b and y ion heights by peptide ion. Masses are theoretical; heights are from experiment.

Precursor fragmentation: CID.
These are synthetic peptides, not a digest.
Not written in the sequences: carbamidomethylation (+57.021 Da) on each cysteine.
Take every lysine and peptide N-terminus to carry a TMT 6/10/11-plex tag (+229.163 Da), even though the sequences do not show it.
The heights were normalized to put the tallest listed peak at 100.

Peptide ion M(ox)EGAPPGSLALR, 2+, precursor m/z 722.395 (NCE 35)
1. [288.203,2] y2
2. [359.240,3] y3
3. [377.206,12] b1
4. [405.745,3] y8^2+
5. [472.324,4] y4
6. [506.248,24] b2
7. [534.296,7] y11^2+
8. [559.356,2] y5
9. [563.270,10] b3
10. [616.378,4] y6
11. [634.307,75] b4
12. [731.360,1] b5
13. [810.483,100] y8
14. [881.520,9] y9
15. [938.542,52] y10
16. [972.466,7] b8
17. [1067.584,27] y11
18. [1085.550,5] b9
19. [1156.587,8] b10
20. [1269.671,13] b11

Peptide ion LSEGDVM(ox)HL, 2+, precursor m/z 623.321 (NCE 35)
1. [269.161,29] y2
2. [343.254,3] b1
3. [416.196,12] y3
4. [430.286,2] b2
5. [452.197,1] y8^2+
6. [515.265,24] y4
7. [557.774,100] b8^2+
8. [559.329,10] b3
9. [616.350,2] b4
10. [687.313,6] y6
11. [731.377,60] b5
12. [830.446,24] b6
13. [903.388,3] y8
14. [977.481,76] b7

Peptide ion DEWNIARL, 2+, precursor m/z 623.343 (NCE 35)
1. [288.203,2] y2
2. [345.197,43] b1
3. [359.240,6] y3
4. [451.248,2] y7^2+
5. [472.324,5] y4
6. [474.240,58] b2
7. [557.796,100] b7^2+
8. [586.367,14] y5
9. [660.319,11] b3
10. [772.446,72] y6
11. [774.362,82] b4
12. [887.446,55] b5
13. [901.489,71] y7
14. [958.483,43] b6

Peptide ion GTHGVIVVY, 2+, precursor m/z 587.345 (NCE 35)
1. [281.150,3] y2
2. [291.664,2] b4^2+
3. [341.198,10] b5^2+
4. [397.740,44] b6^2+
5. [447.274,100] b7^2+
6. [496.808,64] b8^2+
7. [525.298,1] b3
8. [681.388,5] b5
9. [794.472,6] b6
10. [893.541,7] b7

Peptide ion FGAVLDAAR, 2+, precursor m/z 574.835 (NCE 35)
1. [175.119,9] y1
2. [317.193,74] y3
3. [377.239,9] b1
4. [432.220,2] y4
5. [434.260,4] b2
6. [505.297,10] b3
7. [545.304,4] y5
8. [604.366,17] b4
9. [644.373,4] y6
10. [715.410,3] y7
11. [717.450,9] b5
12. [772.431,19] y8
13. [832.477,100] b6
14. [903.514,8] b7
15. [974.551,11] b8

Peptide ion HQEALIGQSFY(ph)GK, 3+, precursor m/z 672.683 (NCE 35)
1. [217.152,1] y2^2+
2. [248.147,12] b2^2+
3. [312.669,2] b3^2+
4. [338.667,3] y3^2+
5. [348.187,43] b4^2+
6. [367.229,8] b1
7. [376.276,64] y1
8. [404.729,55] b5^2+
9. [412.201,59] y4^2+
10. [433.297,63] y2
11. [455.717,78] y5^2+
12. [461.271,32] b6^2+
13. [489.782,31] b7^2+
14. [495.288,8] b2
15. [519.747,20] y6^2+
16. [548.257,57] y7^2+
17. [553.811,84] b8^2+
18. [597.327,64] b9^2+
19. [604.799,26] y8^2+
20. [624.330,43] b3
21. [661.341,72] y9^2+
22. [676.327,14] y3
23. [695.367,17] b4
24. [761.381,6] y11^2+
25. [792.376,63] b11^2+
26. [808.451,43] b5
27. [820.887,16] b12^2+
28. [823.395,65] y4
29. [825.411,12] y12^2+
30. [910.427,53] y5
31. [921.536,100] b6
32. [978.557,19] b7
33. [1095.507,17] y7
34. [1106.616,31] b8
35. [1193.648,6] b9
36. [1321.675,2] y9